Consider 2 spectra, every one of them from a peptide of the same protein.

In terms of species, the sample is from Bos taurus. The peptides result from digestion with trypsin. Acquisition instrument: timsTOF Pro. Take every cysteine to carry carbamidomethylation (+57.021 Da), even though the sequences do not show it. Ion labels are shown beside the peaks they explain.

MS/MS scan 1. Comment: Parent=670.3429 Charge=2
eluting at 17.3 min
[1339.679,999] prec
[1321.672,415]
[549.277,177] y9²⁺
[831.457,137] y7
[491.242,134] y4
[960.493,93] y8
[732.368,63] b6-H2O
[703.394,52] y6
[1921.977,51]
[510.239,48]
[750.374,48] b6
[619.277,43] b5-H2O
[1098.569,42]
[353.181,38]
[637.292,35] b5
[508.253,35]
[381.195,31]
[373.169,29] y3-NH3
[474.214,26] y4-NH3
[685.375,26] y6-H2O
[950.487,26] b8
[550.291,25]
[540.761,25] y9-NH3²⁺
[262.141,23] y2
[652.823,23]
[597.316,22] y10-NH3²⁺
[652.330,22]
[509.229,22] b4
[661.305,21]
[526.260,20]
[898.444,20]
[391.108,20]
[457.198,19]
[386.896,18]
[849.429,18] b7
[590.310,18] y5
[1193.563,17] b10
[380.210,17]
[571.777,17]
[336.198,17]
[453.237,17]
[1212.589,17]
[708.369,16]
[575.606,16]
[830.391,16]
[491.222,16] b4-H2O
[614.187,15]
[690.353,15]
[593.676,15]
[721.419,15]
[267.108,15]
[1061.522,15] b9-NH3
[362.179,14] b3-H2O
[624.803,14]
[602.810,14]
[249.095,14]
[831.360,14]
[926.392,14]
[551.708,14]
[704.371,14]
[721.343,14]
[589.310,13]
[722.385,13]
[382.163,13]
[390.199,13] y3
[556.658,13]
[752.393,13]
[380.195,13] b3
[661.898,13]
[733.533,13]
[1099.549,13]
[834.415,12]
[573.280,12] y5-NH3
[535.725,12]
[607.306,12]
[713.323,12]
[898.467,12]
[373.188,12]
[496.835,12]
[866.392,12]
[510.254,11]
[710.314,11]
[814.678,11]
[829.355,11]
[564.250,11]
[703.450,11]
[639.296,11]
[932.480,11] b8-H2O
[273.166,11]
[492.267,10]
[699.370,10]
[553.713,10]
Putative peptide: ELHEQLVTQDK
Match probability: 99%

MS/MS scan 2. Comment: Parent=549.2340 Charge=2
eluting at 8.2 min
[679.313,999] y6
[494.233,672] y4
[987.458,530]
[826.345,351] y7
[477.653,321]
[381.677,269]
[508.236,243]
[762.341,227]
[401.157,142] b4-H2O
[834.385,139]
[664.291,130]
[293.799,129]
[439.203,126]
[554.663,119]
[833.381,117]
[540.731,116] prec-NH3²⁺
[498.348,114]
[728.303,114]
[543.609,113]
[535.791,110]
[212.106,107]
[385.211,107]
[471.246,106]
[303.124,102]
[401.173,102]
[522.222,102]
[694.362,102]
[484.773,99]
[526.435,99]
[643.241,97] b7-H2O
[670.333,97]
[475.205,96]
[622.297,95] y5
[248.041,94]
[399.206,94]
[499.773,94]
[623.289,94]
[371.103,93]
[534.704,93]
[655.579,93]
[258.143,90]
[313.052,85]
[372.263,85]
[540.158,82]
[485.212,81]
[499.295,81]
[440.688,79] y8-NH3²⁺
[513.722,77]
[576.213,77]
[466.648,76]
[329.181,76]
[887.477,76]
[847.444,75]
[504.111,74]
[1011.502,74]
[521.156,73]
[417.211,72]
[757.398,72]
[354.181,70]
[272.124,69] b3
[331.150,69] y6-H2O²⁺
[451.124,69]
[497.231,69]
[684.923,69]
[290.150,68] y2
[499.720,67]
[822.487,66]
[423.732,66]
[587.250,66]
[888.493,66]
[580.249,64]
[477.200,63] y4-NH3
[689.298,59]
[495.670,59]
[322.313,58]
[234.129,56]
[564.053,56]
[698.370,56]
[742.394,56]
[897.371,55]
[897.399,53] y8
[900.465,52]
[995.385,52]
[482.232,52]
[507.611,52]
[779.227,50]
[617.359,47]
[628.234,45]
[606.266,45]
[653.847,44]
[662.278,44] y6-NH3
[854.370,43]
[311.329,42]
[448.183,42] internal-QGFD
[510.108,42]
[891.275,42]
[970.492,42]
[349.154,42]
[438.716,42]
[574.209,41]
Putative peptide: EAAM[Oxidation]GQGFDR
Match probability: 99%

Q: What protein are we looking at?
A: Carnitine O-palmitoyltransferase 2, mitochondrial (CPT2, Q2KJB7).

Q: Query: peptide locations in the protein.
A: ELHEQLVTQDK (94-104), EAAMGQGFDR (545-554).

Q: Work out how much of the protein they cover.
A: covered=21; length=658 residues; coverage=3%